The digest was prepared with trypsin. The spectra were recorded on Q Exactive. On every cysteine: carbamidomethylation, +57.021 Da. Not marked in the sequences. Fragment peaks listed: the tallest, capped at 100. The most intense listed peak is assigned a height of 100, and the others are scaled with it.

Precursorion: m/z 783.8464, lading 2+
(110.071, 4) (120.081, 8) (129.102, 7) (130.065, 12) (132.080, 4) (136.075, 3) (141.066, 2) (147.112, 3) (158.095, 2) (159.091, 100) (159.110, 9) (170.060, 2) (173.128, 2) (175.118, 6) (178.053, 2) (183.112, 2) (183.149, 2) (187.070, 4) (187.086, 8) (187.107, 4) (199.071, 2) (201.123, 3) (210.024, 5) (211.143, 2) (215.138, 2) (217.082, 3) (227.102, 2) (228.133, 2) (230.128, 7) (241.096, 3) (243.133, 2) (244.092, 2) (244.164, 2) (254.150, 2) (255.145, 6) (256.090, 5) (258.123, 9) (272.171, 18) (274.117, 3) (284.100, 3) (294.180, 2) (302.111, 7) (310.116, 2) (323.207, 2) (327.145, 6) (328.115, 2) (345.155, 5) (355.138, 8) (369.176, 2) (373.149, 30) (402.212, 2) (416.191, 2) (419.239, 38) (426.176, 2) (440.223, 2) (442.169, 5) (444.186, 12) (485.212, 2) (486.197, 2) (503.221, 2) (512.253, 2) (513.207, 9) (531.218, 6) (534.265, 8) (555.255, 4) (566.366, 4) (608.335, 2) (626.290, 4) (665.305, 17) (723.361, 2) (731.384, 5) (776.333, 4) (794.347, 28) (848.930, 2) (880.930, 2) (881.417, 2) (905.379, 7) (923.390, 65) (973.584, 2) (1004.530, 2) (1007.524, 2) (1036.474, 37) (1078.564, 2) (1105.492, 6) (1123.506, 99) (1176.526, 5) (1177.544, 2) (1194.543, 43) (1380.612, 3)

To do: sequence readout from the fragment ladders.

A neutral mass of 1565.678 Da follows from the precursor at m/z 783.8464 with charge 2+.

For the y series, read from the C-terminus and start from water plus a proton (19.018):
y1 175.118: +156.100 = R
y2 272.171: +97.053 = P
y3 419.239: +147.068 = F
y4 534.265: +115.026 = D
y5 665.305: +131.040 = M
y6 794.347: +129.042 = E
y7 923.390: +129.043 = E
y8 1036.474: +113.084 = L/I
y9 1123.506: +87.032 = S
y10 1194.543: +71.037 = A
y11 1380.612: +186.069 = W
Gap between the last y ion and the whole peptide (MH+): 186.07 = perhaps W, or A + D, or E + G (order unknown)

With a proton (1.007) as the starting point, the b ladder from the N-terminus reads:
b ion 187.070: +186.063 = perhaps W, or A + D, or E + G (order unknown)
b ion 373.149: +186.079 = W
b ion 444.186: +71.037 = A
b ion 531.218: +87.032 = S

What the steps support is {186.063}WASLEEMDFPR; they leave the rest open. Leu and Ile weigh the same, so both are written L.

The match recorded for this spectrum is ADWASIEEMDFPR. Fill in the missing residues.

186.063 Da is AD, whose residues add up to 186.064.
Whole peptide: calculated 1565.682 Da, measured 1565.678.

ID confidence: 0.99
Fragment assignments:
175.118: y1
272.171: y2
419.239: y3
534.265: y4
665.305: y5
794.347: y6
923.390: y7
1036.474: y8
1123.506: y9
1194.543: y10
1380.612: y11
187.070: b2
373.149: b3
444.186: b4
531.218: b5
255.145: y2-NH3
402.212: y3-NH3
776.333: y6-H2O
905.379: y7-H2O
1105.492: y9-H2O
1176.526: y10-H2O
355.138: b3-H2O
426.176: b4-H2O
513.207: b5-H2O
626.290: b6-H2O
345.155: a3
416.191: a4
503.221: a5
173.128: SI-CO internal
183.112: SI-H2O internal
201.123: SI internal
215.138: IE-CO internal
230.128: WA-CO internal
243.133: IE internal
258.123: WA internal
274.117: DW-CO internal
302.111: DW internal
120.081: imm. F
159.091: imm. W